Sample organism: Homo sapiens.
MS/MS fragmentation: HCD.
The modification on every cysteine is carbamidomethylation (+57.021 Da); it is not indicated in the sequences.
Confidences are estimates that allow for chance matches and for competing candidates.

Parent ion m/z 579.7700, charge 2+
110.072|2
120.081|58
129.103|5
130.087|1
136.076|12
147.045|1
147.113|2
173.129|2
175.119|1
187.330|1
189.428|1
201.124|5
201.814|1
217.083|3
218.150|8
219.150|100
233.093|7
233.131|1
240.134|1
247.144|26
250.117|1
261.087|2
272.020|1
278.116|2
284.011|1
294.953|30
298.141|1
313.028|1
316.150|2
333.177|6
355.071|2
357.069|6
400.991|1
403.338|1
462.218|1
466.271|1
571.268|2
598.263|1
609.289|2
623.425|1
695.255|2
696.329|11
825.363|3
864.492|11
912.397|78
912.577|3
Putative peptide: FVSESFEDAK
Estimated probability: 99%
Molecular formula: C52H75N11O19
Share of listed intensity explained: 72%
Cleavages seen: 7 of 9
Protein match: Tryptophan 5-hydroxylase 1 (TPH1, P17752)
Residues: 374-383
Organism: Homo sapiens
Precursor neutral mass: 1157.525 Da
Matched peaks:
110.072|2 [n/a]
120.081|58 [immonium F]
129.103|5 [y1-H2O]
130.087|1 [y1-NH3]
136.076|12 [n/a]
147.045|1 [n/a]
147.113|2 [y1]
173.129|2 [n/a]
175.119|1 [n/a]
187.330|1 [n/a]
189.428|1 [n/a]
201.124|5 [y2-NH3]
201.814|1 [n/a]
217.083|3 [internal SE]
218.150|8 [y2]
219.150|100 [a2]
233.093|7 [n/a]
233.131|1 [n/a]
240.134|1 [n/a]
247.144|26 [b2]
250.117|1 [n/a]
261.087|2 [n/a]
272.020|1 [n/a]
278.116|2 [n/a]
284.011|1 [n/a]
294.953|30 [n/a]
298.141|1 [n/a]
313.028|1 [n/a]
316.150|2 [y3-NH3]
333.177|6 [y3]
355.071|2 [n/a]
357.069|6 [n/a]
400.991|1 [n/a]
403.338|1 [n/a]
462.218|1 [y4]
466.271|1 [n/a]
571.268|2 [n/a]
598.263|1 [n/a]
609.289|2 [y5]
623.425|1 [n/a]
695.255|2 [n/a]
696.329|11 [n/a]
825.363|3 [y7]
864.492|11 [n/a]
912.397|78 [y8]
912.577|3 [n/a]